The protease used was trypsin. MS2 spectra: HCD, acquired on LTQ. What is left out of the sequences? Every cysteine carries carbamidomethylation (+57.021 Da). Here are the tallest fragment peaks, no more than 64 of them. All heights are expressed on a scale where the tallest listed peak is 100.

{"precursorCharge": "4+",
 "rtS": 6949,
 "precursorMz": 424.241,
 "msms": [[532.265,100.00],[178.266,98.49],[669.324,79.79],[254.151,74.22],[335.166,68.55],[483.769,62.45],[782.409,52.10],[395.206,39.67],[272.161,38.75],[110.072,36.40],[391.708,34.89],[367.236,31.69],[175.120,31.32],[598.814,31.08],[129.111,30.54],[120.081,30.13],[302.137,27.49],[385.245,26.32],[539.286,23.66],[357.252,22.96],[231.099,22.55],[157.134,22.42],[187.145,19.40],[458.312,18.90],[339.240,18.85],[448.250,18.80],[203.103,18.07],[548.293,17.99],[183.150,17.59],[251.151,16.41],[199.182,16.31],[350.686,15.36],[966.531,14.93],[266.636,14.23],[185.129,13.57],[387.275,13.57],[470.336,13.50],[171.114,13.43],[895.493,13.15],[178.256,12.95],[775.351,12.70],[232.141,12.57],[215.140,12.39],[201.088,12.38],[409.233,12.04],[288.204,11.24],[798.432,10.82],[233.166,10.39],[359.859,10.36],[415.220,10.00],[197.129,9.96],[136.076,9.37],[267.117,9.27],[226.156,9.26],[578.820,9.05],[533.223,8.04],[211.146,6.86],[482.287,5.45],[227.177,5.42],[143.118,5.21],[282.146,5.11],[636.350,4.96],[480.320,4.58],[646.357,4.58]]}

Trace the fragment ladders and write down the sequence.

From precursor m/z 424.241 and charge 4+, the neutral mass comes to 1692.935 Da.

Start at 19.018 (water plus a proton) and follow the y series from the C-terminus:
y1 175.120: +156.102 = R
y2 232.141: +57.021 = G
y3 395.206: +163.065 = Y
y4 532.265: +137.059 = H
y5 669.324: +137.059 = H
y6 782.409: +113.085 = L/I
y7 895.493: +113.084 = L/I
y8 966.531: +71.038 = A
Whole peptide (MH+) minus the last y ion: 727.41 = a gap, not read here

Reading from the N-terminal end, the b series starts at a proton (1.007):
b2 171.114: +170.107 = possibly A + V, or G + L/I
b3 272.161: +101.047 = T
b4 385.245: +113.084 = L/I

Between the cleavages of b 385.245 and y 966.531, by the precursor mass: 343.17 = a gap, not read here

From these steps alone: {170.107}TL{343.17}ALLHHYGR. L stands for leucine or isoleucine, which have the same mass.

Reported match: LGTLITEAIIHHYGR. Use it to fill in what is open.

LG accounts for the 170.107 gap (calc. 170.106).
ITE accounts for the 343.17 gap (calc. 343.174).
Total: 1692.931 Da calculated, 1692.935 Da from the precursor.

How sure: very high
Labelled peaks: {"110.07": "imm. H", "136.08": "imm. Y", "143.12": "a2", "157.13": "int. AI-28", "171.11": "b2", "175.12": "y1", "185.13": "int. AI", "187.15": "int. TL-28", "197.13": "int. TL-18", "199.18": "int. LI-28", "201.09": "int. EA", "203.10": "int. TE-28", "215.14": "int. TL", "227.18": "int. LI", "231.10": "int. TE", "232.14": "y2", "251.15": "int. IH", "254.15": "b3-18", "266.64": "y4^2", "272.16": "b3", "302.14": "int. TEA", "335.17": "y5^2", "357.25": "a4", "367.24": "b4-18", "385.25": "b4", "391.71": "y6^2", "395.21": "y3", "415.22": "int. ITEA", "448.25": "y7^2", "480.32": "b5-18", "483.77": "y8^2", "532.27": "y4", "539.29": "y9-18^2", "548.29": "y9^2", "598.81": "y10^2", "646.36": "y11-18^2", "669.32": "y5", "782.41": "y6", "895.49": "y7", "966.53": "y8"}